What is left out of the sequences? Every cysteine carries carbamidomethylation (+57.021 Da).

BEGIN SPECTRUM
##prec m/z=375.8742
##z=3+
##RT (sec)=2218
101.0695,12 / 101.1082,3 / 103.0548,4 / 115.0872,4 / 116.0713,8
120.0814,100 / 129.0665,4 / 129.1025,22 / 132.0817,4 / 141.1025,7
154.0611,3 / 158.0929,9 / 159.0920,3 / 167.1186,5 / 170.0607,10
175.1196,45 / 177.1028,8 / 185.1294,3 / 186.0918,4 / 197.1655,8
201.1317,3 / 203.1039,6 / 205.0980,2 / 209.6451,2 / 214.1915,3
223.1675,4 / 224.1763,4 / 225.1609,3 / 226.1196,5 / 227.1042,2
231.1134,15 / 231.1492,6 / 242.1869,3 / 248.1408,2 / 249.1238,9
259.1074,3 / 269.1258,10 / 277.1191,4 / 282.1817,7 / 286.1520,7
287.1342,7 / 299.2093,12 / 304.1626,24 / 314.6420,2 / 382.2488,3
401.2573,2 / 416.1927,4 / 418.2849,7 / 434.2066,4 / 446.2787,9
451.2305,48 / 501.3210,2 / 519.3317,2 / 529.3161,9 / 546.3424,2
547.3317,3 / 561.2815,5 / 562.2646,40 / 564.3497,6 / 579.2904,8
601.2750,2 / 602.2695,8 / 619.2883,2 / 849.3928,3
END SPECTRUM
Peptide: KLGFTQFER - 99%
PTMs: none; Formula: C52H80N14O14; Calculated monoisotopic mass: 1124.5978 Da; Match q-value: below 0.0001; Observed mass: 1124.601 Da
Fragment assignments: 101.1082 a1, 120.0814 F immonium, 141.1025 b3-18(2+), 158.0929 y1-17, 175.1196 y1, 177.1028 int. GF-28, 205.0980 int. GF, 214.1915 a2, 224.1763 b2-18, 225.1609 b2-17, 226.1196 y3(2+), 231.1134 int. FT-18, 242.1869 b2, 249.1238 int. FT, 259.1074 int. FE-18, 277.1191 int. FE, 282.1817 b3-17, 286.1520 y2-18, 287.1342 y2-17, 299.2093 b3, 304.1626 y2, 418.2849 a4, 434.2066 y3-17, 446.2787 b4, 451.2305 y3, 519.3317 a5, 529.3161 b5-18, 547.3317 b5, 561.2815 y4-18, 562.2646 y4-17, 579.2904 y4

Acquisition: Experimental condition: material: cell pellet. Proteolysis: trypsin. Data acquired on Q Exactive.